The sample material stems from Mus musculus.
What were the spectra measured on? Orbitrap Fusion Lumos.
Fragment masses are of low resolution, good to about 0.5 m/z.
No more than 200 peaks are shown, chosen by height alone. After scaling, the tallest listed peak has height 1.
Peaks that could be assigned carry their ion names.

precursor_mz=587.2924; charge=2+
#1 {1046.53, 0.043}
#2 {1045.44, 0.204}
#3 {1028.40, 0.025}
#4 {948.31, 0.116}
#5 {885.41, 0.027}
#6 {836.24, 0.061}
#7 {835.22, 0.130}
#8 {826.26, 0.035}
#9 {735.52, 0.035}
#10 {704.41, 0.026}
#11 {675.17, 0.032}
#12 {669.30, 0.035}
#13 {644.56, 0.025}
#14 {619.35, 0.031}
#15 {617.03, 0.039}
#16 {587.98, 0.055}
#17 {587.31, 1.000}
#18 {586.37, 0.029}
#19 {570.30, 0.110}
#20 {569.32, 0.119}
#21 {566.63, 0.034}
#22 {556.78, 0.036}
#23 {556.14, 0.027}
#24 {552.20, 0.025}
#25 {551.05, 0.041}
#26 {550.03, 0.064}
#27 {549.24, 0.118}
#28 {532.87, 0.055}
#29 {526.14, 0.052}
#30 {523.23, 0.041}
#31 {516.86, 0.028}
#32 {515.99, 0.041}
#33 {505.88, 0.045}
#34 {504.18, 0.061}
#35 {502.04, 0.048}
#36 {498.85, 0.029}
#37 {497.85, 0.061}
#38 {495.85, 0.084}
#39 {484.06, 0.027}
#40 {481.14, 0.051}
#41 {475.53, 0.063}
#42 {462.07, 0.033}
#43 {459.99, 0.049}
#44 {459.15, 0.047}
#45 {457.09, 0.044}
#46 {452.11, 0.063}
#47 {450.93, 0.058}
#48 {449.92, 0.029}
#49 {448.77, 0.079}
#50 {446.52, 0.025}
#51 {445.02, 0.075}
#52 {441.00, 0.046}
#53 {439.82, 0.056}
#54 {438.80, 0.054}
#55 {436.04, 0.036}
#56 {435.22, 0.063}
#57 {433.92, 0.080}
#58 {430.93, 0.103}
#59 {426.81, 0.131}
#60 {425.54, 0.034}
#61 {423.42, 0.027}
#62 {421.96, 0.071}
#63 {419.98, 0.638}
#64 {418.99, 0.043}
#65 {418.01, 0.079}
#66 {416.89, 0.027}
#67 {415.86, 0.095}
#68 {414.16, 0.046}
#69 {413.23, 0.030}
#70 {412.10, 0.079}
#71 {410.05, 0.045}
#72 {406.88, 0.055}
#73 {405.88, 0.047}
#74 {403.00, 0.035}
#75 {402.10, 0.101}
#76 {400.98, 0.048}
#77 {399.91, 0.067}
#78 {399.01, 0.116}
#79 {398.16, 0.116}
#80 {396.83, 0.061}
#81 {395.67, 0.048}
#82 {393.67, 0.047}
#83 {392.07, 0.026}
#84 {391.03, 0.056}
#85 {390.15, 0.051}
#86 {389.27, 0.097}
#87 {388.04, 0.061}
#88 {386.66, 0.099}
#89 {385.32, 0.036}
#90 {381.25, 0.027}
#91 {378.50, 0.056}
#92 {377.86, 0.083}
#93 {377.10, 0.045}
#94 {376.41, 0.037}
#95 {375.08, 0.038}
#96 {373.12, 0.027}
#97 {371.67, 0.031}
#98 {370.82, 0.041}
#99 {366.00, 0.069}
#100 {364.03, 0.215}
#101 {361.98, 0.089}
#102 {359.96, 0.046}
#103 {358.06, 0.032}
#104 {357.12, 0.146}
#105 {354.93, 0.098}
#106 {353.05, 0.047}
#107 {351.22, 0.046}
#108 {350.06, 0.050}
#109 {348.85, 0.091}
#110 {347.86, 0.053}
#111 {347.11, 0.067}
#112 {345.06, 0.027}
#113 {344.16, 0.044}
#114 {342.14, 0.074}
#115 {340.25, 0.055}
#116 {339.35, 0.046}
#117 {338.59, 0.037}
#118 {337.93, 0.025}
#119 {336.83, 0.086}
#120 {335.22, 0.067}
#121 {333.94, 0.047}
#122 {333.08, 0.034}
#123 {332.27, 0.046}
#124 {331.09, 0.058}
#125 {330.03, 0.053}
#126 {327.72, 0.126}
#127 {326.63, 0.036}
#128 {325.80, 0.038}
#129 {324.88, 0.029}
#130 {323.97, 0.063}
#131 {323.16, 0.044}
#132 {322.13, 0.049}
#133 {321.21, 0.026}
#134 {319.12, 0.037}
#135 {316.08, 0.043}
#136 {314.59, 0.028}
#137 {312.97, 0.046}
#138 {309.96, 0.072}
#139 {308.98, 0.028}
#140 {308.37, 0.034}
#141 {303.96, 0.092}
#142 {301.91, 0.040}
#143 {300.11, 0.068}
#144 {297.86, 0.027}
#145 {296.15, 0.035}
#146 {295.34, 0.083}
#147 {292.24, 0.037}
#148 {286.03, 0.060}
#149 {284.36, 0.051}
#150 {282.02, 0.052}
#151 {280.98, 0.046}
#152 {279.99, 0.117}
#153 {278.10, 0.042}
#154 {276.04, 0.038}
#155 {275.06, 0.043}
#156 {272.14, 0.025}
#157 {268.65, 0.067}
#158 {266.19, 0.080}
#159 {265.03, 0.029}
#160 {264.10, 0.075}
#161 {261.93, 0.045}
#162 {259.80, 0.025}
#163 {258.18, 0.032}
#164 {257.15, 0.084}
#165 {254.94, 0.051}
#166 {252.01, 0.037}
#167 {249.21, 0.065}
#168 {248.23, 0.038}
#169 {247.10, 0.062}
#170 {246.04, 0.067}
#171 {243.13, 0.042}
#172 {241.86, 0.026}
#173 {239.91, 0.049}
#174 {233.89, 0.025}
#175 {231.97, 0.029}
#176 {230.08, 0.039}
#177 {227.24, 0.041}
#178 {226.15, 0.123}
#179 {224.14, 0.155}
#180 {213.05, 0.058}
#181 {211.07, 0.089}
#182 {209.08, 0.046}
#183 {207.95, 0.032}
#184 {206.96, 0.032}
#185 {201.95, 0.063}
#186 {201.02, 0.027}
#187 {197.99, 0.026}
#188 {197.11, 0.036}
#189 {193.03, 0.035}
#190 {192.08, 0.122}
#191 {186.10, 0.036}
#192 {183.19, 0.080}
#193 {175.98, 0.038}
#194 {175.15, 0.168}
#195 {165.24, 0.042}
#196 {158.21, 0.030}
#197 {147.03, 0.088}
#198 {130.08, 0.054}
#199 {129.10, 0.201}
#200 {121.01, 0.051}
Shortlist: not identified
Neutral mass: 1172.570 Da